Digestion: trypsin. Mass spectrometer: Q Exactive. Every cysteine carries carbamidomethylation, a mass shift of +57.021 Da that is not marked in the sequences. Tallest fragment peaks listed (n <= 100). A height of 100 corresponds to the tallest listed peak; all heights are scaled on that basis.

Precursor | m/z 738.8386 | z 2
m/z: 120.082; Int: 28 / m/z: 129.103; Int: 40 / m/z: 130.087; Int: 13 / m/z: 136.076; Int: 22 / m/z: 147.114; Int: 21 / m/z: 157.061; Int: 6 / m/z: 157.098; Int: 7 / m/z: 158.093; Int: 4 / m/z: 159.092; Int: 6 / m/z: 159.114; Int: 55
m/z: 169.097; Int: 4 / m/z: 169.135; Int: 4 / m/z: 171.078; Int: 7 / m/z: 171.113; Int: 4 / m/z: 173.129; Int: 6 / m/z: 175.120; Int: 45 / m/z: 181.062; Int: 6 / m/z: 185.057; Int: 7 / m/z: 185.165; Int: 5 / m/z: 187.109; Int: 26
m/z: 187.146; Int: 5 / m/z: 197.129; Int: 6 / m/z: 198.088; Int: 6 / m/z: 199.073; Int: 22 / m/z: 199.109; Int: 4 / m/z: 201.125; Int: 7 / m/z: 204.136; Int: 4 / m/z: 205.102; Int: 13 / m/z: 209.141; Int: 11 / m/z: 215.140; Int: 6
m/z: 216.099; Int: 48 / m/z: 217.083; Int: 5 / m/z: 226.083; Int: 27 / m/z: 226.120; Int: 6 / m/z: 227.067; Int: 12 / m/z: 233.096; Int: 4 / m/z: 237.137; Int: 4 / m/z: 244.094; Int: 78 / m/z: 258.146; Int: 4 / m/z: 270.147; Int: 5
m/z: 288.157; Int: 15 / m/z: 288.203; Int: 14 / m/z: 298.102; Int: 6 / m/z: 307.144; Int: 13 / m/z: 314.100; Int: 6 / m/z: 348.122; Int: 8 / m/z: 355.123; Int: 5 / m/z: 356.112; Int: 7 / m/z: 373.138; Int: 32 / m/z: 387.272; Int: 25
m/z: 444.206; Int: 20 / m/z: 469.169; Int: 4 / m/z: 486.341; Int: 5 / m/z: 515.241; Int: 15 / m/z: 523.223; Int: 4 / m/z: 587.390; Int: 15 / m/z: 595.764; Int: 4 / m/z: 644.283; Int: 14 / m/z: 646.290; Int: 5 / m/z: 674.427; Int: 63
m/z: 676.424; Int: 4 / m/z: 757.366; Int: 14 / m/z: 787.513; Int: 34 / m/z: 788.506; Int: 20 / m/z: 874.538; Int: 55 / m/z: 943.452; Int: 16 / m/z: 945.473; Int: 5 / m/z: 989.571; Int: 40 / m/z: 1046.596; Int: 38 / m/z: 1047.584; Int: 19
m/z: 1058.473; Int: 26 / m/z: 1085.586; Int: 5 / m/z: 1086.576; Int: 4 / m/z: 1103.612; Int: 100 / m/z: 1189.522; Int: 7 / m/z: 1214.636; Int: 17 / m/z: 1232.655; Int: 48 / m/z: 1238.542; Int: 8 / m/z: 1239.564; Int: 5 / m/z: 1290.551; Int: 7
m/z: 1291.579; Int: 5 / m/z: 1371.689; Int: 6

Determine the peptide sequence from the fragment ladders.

The neutral mass calculated from the precursor m/z 738.8386 and charge 2+ is 1475.663 Da.

y series from the C-terminal end, starting value H2O + H+ (19.018):
y1 147.114: +128.096 = K
y2 307.144: +160.030 = C(+57.02)
y3 444.206: +137.062 = H
y4 515.241: +71.035 = A
y5 644.283: +129.042 = E
y6 757.366: +113.083 = L/I
y7 943.452: +186.086 = W
y8 1058.473: +115.021 = D
y9 1189.522: +131.049 = M
y10 1290.551: +101.029 = T
Going from the last y ion to the whole peptide (MH+): 186.12 = a gap, perhaps S + V

Reading the b ions from the N-terminus, with a proton (1.007) as the start:
b2 187.109: +186.102 = a gap, perhaps S + V
b3 288.157: +101.048 = T

What the steps support is {186.102}TMDWLEAHCK; they leave the rest open. I and L are not distinguished.

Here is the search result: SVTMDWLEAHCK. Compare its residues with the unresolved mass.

SV weighs 186.100, for the gap of 186.102.
Its calculated mass is 1475.654 Da, and the precursor gives 1475.663.

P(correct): 99%
Fragment matches: 147.114 = y1, 307.144 = y2, 444.206 = y3, 515.241 = y4, 644.283 = y5, 757.366 = y6, 943.452 = y7, 1058.473 = y8, 1189.522 = y9, 1290.551 = y10, 187.109 = b2, 288.157 = b3, 129.103 = y1-H2O, 130.087 = y1-NH3, 169.097 = b2-H2O, 270.147 = b3-H2O, 159.114 = a2, 348.122 = internal TMD, 159.092 = imm W